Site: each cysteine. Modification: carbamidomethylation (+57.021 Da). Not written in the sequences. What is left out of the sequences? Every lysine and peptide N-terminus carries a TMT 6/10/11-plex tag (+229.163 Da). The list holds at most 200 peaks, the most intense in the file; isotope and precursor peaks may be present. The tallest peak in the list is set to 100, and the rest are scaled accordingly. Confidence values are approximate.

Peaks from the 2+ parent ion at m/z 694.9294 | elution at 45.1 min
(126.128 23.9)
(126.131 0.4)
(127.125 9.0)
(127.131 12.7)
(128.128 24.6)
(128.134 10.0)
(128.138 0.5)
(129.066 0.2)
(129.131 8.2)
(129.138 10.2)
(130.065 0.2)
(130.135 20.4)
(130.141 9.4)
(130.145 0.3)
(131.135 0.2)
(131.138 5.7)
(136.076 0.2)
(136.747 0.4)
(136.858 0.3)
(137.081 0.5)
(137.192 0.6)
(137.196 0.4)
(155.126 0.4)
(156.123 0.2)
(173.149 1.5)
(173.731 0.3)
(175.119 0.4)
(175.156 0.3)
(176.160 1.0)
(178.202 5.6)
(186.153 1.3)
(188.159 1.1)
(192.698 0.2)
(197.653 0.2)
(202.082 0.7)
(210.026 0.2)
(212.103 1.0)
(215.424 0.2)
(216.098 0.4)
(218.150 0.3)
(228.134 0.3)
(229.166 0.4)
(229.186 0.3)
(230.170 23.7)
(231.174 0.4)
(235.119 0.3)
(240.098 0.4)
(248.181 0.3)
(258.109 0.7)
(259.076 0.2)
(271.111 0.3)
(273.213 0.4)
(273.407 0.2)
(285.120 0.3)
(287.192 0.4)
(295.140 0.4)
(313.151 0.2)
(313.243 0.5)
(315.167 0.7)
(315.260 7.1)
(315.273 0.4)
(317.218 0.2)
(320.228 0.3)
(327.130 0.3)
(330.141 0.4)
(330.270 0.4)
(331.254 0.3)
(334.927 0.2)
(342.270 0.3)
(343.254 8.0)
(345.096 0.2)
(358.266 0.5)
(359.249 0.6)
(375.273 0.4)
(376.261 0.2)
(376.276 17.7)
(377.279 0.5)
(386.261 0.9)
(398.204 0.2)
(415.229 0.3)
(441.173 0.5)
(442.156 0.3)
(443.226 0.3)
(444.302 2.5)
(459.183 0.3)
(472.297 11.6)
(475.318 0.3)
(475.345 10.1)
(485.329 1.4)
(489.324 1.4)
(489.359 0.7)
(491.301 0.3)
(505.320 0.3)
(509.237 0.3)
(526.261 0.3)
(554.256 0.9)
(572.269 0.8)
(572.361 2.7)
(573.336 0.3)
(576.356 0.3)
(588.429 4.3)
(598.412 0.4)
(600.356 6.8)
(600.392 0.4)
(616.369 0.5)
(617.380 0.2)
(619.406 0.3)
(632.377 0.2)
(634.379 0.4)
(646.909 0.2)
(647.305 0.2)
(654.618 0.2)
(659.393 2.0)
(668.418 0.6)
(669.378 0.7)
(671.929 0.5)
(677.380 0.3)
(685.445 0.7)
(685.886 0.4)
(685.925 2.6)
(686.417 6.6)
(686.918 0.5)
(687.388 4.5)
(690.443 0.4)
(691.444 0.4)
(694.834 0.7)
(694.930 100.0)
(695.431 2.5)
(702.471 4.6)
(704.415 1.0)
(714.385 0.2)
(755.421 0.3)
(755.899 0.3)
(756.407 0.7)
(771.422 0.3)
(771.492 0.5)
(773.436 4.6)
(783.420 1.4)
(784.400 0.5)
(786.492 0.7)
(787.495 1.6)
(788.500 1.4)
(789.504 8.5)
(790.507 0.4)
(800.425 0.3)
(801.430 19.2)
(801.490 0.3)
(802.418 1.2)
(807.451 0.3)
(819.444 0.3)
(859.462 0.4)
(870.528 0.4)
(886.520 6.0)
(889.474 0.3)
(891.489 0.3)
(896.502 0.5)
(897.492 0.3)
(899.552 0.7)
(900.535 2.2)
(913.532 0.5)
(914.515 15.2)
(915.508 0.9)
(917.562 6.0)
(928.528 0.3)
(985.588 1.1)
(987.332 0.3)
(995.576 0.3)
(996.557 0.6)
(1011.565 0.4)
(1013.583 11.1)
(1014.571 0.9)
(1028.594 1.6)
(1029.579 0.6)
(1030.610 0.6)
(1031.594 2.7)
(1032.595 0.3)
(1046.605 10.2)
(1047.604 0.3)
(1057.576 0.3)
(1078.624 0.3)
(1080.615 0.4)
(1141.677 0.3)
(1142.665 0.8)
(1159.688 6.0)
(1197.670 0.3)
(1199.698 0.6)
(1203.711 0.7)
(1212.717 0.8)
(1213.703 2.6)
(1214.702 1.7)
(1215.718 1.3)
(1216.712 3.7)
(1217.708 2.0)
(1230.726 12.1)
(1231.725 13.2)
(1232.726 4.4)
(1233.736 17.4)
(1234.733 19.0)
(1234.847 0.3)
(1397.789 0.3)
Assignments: 126.128: tag reporter, 126.131: tag reporter, 127.125: tag reporter, 127.131: tag reporter, 128.128: tag reporter, 128.134: tag reporter, 128.138: tag reporter, 129.131: tag reporter, 129.138: tag reporter, 130.135: tag reporter, 130.141: tag reporter, 130.145: tag reporter, 131.135: tag reporter, 131.138: tag reporter, 202.082: int(SN), 216.098: int(QS), 228.134: int(NI), 230.170: whole tag, 231.174: whole tag isotope, 240.098: int(EQ-H2O), 258.109: int(EQ), 315.167: int(SNI), 315.260: a1, 330.141: int(QSN), 343.254: b1, 358.266: y1-H2O, 359.249: y1-NH3, 376.276: y1, 377.279: y1 isotope, 443.226: int(QSNI), 444.302: a2, 459.183: int(EQSN), 472.297: b2, 475.345: y2, 572.361: a3, 588.429: y3, 600.356: b3, 659.393: a4, 669.378: b4-H2O, 685.445: y4-NH3, 685.925: prec-H2O++, 686.417: prec-NH3++, 686.918: prec-NH3++ isotope, 687.388: b4, 694.930: prec++, 695.431: prec++ isotope, 702.471: y4, 771.492: y5-H2O, 773.436: a5, 783.420: b5-H2O, 784.400: b5-NH3, 789.504: y5, 790.507: y5 isotope, 801.430: b5, 886.520: a6, 896.502: b6-H2O, 897.492: b6-NH3, 899.552: y6-H2O, 900.535: y6-NH3, 914.515: b6, 917.562: y6, 985.588: a7, 995.576: b7-H2O, 996.557: b7-NH3, 1013.583: b7, 1028.594: y7-H2O, 1029.579: y7-NH3, 1046.605: y7, 1047.604: y7 isotope
Candidate: LEQSNIVK
Conf.: 0.99
Elemental formula: C56[13C]8H111N13[15N]2O18
Mass error: +0.1 ppm
Matched intensity: 76%
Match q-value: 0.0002
Protein match: Peptidyl-prolyl cis-trans isomerase FKBP4 (Fkbp4, P30416)
Position in protein: 267-274
Species: Mus musculus
Measured neutral mass: 1387.844 Da
Residues whose order the peaks leave open: none

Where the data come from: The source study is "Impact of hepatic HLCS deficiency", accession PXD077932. Origin (species): Mus musculus. Recorded for this sample: run type: fraction series; material: liver; genotype: Hlcs floxed; time: 24 h fasted; tmt mix: eGFP-injected control and iCre-injected Hlcs liver knockout; fraction: 5. Digestion protease: trypsin. Recorded with HCD fragmentation (instrument: Orbitrap Fusion Lumos).